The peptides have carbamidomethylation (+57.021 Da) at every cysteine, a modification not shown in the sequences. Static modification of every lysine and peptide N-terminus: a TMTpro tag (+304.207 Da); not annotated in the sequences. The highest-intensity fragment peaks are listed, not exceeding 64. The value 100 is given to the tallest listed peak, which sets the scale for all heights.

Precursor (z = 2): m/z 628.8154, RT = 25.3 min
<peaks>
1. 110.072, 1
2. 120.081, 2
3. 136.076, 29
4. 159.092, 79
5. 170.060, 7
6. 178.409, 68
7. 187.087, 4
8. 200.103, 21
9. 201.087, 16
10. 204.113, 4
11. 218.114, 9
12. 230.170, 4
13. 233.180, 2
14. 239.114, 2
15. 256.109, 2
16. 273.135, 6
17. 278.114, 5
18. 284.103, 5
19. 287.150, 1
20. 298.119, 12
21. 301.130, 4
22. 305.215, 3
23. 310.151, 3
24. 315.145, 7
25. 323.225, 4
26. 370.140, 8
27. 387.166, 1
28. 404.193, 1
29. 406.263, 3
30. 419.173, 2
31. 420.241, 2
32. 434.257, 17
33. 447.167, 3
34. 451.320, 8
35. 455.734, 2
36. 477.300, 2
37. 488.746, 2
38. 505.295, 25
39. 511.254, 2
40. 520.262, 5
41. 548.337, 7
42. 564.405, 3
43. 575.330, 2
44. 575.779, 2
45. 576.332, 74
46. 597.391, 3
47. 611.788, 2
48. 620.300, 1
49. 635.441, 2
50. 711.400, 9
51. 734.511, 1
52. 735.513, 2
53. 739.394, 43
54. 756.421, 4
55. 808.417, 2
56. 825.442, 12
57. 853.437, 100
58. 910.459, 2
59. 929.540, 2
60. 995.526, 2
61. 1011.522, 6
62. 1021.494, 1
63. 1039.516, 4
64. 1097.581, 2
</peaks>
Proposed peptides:
1. EAAYNWQA (prob. 0.99)
Molecular formula: C51[13C]7H82N12[15N]2O17
Calculated mass: 1255.6158 Da
Mass error: +0.4 ppm
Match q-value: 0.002
Observed mass: 1255.616 Da
Peptide ends: one end was not made by the enzyme
Stretches of unproven order: Q7-A8
Annotation:
<peaks>
1. 110.072, 1 "?"
2. 120.081, 2 "?"
3. 136.076, 29 "immonium Y"
4. 159.092, 79 "immonium W"
5. 170.060, 7 "?"
6. 178.409, 68 "?"
7. 187.087, 4 "?"
8. 200.103, 21 "y2-H2O"
9. 201.087, 16 "y2-NH3"
10. 204.113, 4 "?"
11. 218.114, 9 "y2"
12. 230.170, 4 "?"
13. 233.180, 2 "?"
14. 239.114, 2 "?"
15. 256.109, 2 "?"
16. 273.135, 6 "internal-NW-CO"
17. 278.114, 5 "internal-YN"
18. 284.103, 5 "?"
19. 287.150, 1 "internal-WQ-CO"
20. 298.119, 12 "?"
21. 301.130, 4 "internal-NW"
22. 305.215, 3 "intact tag"
23. 310.151, 3 "?"
24. 315.145, 7 "internal-WQ"
25. 323.225, 4 "?"
26. 370.140, 8 "?"
27. 387.166, 1 "y3-NH3"
28. 404.193, 1 "y3"
29. 406.263, 3 "a1"
30. 419.173, 2 "?"
31. 420.241, 2 "?"
32. 434.257, 17 "b1"
33. 447.167, 3 "?"
34. 451.320, 8 "?"
35. 455.734, 2 "?"
36. 477.300, 2 "a2"
37. 488.746, 2 "?"
38. 505.295, 25 "b2"
39. 511.254, 2 "?"
40. 520.262, 5 "?"
41. 548.337, 7 "a3"
42. 564.405, 3 "?"
43. 575.330, 2 "?"
44. 575.779, 2 "?"
45. 576.332, 74 "b3"
46. 597.391, 3 "?"
47. 611.788, 2 "?"
48. 620.300, 1 "p-NH3++"
49. 635.441, 2 "?"
50. 711.400, 9 "a4"
51. 734.511, 1 "?"
52. 735.513, 2 "?"
53. 739.394, 43 "b4"
54. 756.421, 4 "?"
55. 808.417, 2 "?"
56. 825.442, 12 "a5"
57. 853.437, 100 "b5"
58. 910.459, 2 "?"
59. 929.540, 2 "?"
60. 995.526, 2 "?"
61. 1011.522, 6 "a6"
62. 1021.494, 1 "?"
63. 1039.516, 4 "b6"
64. 1097.581, 2 "?"
</peaks>

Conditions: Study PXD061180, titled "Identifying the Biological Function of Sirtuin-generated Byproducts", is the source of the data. Sample from Homo sapiens. The sample: strain: HCT116; material: cell lysate; extract: soluble fraction after 48-58 °C heat gradient; multiplexed treatments: water control, O-acetyl-ADP-ribose, ADP-ribose, nicotinamide, NAD, AMP (1 mM each). Protein digestion was performed with trypsin. Instrument and fragmentation method: Orbitrap Fusion Lumos, HCD.